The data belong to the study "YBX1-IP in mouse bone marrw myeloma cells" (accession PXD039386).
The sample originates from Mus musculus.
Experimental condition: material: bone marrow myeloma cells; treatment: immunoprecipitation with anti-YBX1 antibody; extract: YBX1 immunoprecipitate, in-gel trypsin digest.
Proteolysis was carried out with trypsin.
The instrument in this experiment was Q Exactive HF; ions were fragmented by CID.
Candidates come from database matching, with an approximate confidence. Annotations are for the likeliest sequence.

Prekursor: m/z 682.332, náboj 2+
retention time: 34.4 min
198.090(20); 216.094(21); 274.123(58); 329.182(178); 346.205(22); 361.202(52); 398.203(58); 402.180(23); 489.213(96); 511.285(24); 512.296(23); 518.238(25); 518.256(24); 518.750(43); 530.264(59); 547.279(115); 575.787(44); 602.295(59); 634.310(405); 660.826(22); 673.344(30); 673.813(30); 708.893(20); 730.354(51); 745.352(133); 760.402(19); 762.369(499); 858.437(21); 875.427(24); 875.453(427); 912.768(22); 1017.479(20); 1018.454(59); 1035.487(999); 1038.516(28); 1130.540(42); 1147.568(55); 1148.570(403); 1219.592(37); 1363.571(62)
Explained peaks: y2 361.202 | y3 547.279 | y4 634.310 | y5 762.369 | y6 875.453 | y7 1035.487 | y7^2 518.238 | y8 1148.570 | y9 1219.592 | b2 216.094 | b3 329.182 | b4 489.213 | b5 602.295 | b6 730.354 | y5-NH3 745.352 | y6-NH3 858.437 | y7-H2O 1017.479 | y7-NH3 1018.454 | y8-H2O 1130.540 | b2-H2O 198.090 | prec-NH3^2 673.813 | internal IC(+57.02) 274.123 | internal C(+57.02)IQ 402.180
Possible identities:
* (+57.02)-SAIC(+57.02)IQSWWR - probable, 85%
Chemical formula: C61H90N18O16S | Monoisotopic mass: 1362.6503 Da | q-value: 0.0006 | Source protein: Unconventional myosin-Ic (Myo1c, Q9WTI7) | Location: 760-769 | Observed mass: 1362.649 Da